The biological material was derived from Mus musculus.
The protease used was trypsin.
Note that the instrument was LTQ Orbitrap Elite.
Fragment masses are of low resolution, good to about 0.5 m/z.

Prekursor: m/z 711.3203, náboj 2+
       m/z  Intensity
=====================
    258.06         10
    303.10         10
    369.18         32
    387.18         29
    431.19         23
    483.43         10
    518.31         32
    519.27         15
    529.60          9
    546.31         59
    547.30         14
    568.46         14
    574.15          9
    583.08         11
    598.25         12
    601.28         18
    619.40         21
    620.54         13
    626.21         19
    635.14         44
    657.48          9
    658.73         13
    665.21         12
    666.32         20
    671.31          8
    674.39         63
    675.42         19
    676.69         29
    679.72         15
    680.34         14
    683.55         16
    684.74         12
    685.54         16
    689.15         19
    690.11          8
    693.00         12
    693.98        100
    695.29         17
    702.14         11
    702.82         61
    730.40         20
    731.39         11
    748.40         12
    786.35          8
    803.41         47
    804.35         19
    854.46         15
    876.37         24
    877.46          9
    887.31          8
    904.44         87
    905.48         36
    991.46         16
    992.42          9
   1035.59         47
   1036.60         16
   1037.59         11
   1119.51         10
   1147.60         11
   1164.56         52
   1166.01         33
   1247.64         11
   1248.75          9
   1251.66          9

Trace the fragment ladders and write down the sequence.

Given a precursor m/z of 711.3203 and a charge of 2+, the neutral mass equals 1420.626 Da.

y ions: C-terminus first, starting mass water plus a proton (19.018):
y2 303.10: +284.08 = tentatively F + H, or H + M(+15.99), or K/Q + R, order unknown
y3 431.19: +128.09 = K/Q
y4 546.31: +115.12 = D
y5 674.39: +128.08 = K/Q
y6 803.41: +129.02 = E
y7 904.44: +101.03 = T
y8 1035.59: +131.15 = M
y9 1164.56: +128.97 = E
y10 1251.66: +87.10 = S
Gap from the last y ion to MH+: 169.97 = L/I with the terminal +57.02

b series (read from the N-terminus; start 1.007, a proton):
b2 258.06: +257.05 = tentatively A + W, or C(+57.02) + P, or E + K/Q, or R + T, order unknown
b3 387.18: +129.12 = E
b4 518.31: +131.13 = M
b5 619.40: +101.09 = T
b6 748.40: +129.00 = E
b7 876.37: +127.97 = K/Q
b8 991.46: +115.09 = D
b9 1119.51: +128.05 = K/Q
b10 1247.64: +128.13 = K/Q
Taking water and the last b ion from MH+ leaves 155.98 = R

This spectrum was matched to [+57.0215]-LSEMTEQDQQR, which has a computed mass of 1420.625 Da. Caveat: nothing in these steps tells L from I or K from Q.

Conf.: very likely, 85%
Fragment ions: 303.10 [y2], 431.19 [y3], 546.31 [y4], 674.39 [y5], 803.41 [y6], 904.44 [y7], 1035.59 [y8], 1164.56 [y9], 583.08 [y9^2], 1251.66 [y10], 258.06 [b2], 387.18 [b3], 518.31 [b4], 619.40 [b5], 748.40 [b6], 876.37 [b7], 991.46 [b8], 1119.51 [b9], 1247.64 [b10], 786.35 [y6-NH3], 369.18 [b3-H2O], 601.28 [b5-H2O], 730.40 [b6-H2O], 547.30 [y4 M+1], 675.42 [y5 M+1], 731.39 [b6-H2O M+1], 804.35 [y6 M+1], 877.46 [b7 M+1], 905.48 [y7 M+1], 992.42 [b8 M+1], 1036.60 [y8 M+1], 1248.75 [b10 M+1]